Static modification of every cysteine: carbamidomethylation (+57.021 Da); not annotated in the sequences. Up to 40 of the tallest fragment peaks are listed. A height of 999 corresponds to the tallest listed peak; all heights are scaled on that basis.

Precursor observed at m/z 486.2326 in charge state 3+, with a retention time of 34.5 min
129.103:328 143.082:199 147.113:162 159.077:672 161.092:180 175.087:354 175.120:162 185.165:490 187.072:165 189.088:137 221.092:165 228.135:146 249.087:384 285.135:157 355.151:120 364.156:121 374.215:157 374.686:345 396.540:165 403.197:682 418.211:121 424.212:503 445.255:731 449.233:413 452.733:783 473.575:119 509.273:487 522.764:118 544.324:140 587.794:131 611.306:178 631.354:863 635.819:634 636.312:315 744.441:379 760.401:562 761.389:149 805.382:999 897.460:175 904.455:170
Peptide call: DAPEFHESVAQAR - 0.99
Modifications: none | Calculated monoisotopic mass: 1455.6743 Da | Error: +1.2 ppm | Intensity explained: 40% | Measured neutral mass: 1455.676 Da | Stretches of unproven order: D1-A2, P3-E4, Q11-A12
Peak labels: {"y(1)": 175.120, "y(3)": 374.215, "y(4)": 445.255, "y(5)": 544.324, "y(6)": 631.354, "y(7)": 760.401, "y(8)": 897.460, "y(8)++": 449.233, "y(9)++": 522.764, "y(11)++": 635.819, "y(11)+++": 424.212, "b(2)": 187.072, "a(2)": 159.077}

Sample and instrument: Enzymatic digestion was performed using trypsin. Acquired on Q Exactive with HCD.